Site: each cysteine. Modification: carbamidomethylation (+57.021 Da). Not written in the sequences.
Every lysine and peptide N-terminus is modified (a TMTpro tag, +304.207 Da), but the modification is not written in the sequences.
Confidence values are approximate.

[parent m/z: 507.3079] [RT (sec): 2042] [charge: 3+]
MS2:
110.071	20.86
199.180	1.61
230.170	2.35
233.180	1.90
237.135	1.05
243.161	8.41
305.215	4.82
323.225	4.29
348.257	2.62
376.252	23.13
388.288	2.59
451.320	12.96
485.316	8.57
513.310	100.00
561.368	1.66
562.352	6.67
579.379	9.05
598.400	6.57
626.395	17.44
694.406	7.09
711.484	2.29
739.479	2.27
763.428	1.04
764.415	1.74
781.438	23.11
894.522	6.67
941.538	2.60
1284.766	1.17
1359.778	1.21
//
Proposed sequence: AHIISDQK
Conf.: 0.99
Lower-ranked matches: n/a
Theoretical neutral mass: 1518.9015 Da; Bond coverage: 7 of 7; Source protein: Cullin-4B (Cul4b, A6JMK5); Protein positions: 392-399; Taxon: Rattus norvegicus; Neutral mass: 1518.902 Da
Annotated peaks: 451.32 = y1, 579.38 = y2, 694.41 = y3, 781.44 = y4, 894.52 = y5, 376.25 = b1, 513.31 = b2, 626.40 = b3, 739.48 = b4, 941.54 = b6, 561.37 = y2-H2O, 562.35 = y2-NH3, 763.43 = y4-H2O, 764.42 = y4-NH3, 348.26 = a1, 485.32 = a2, 598.40 = a3, 711.48 = a4, 110.07 = imm(H), 305.22 = whole tag

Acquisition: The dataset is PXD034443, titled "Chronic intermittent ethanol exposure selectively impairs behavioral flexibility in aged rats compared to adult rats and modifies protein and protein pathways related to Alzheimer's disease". Biological source: Rattus norvegicus. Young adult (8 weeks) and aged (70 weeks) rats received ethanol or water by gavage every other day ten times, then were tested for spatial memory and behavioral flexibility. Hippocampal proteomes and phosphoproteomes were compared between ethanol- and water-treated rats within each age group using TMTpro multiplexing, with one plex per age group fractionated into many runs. Sample details: material: hippocampus; time: aged (70 weeks old at start); tmt mix: ethanol gavage and water gavage rats; fraction: 6. Proteins were cut into peptides with trypsin. Analysis was carried out on Q Exactive HF.